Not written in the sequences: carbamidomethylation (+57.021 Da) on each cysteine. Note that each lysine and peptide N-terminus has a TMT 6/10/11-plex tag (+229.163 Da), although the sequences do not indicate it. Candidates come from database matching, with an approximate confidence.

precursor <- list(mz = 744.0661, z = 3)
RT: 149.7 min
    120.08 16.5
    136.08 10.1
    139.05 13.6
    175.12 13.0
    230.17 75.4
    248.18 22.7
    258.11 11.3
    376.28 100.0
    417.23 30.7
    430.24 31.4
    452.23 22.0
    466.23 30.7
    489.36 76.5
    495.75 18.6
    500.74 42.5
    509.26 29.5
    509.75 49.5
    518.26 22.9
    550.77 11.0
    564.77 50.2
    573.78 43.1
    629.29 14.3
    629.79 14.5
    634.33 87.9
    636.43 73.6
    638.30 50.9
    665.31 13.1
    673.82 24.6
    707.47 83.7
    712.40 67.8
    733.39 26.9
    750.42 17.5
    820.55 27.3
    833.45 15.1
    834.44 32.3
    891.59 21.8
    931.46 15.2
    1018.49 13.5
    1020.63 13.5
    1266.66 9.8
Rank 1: TSTDVM[+15.9949]DSQEALAFLK, 90%
Molecular formula: C91[13C]8H162N20[15N]2O33S
Theoretical neutral mass: 2229.1604 Da
Precursor mass error: +7.2 ppm
From protein: Schlafen family member 5 (SLFN5, Q08AF3)
Location: 123-138
Species: Homo sapiens
Order taken from the database: T1-D4, M6-Q9
Annotation:
    120.08 16.5 = immonium F
    136.08 10.1 = ?
    139.05 13.6 = ?
    175.12 13.0 = ?
    230.17 75.4 = tag ion
    248.18 22.7 = ?
    258.11 11.3 = ?
    376.28 100.0 = y1
    417.23 30.7 = ?
    430.24 31.4 = ?
    452.23 22.0 = ?
    466.23 30.7 = ?
    489.36 76.5 = y2
    495.75 18.6 = ?
    500.74 42.5 = ?
    509.26 29.5 = ?
    509.75 49.5 = ?
    518.26 22.9 = ?
    550.77 11.0 = ?
    564.77 50.2 = ?
    573.78 43.1 = ?
    629.29 14.3 = ?
    629.79 14.5 = ?
    634.33 87.9 = b4
    636.43 73.6 = y3
    638.30 50.9 = ?
    665.31 13.1 = ?
    673.82 24.6 = ?
    707.47 83.7 = y4
    712.40 67.8 = ?
    733.39 26.9 = b5
    750.42 17.5 = ?
    820.55 27.3 = y5
    833.45 15.1 = ?
    834.44 32.3 = ?
    891.59 21.8 = y6
    931.46 15.2 = b7-CH4SO
    1018.49 13.5 = b8-CH4SO
    1020.63 13.5 = y7
    1266.66 9.8 = ?

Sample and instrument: The biological source of the sample is Homo sapiens. Sample details: material: lung tissue; clinical group: never-smoker lung adenocarcinoma without EGFR or ALK alteration; extract: tryptic peptides, high-pH reversed-phase fraction, global proteome; fraction: 16. enzyme=trypsin. Note that the data were acquired on Q Exactive with HCD fragmentation.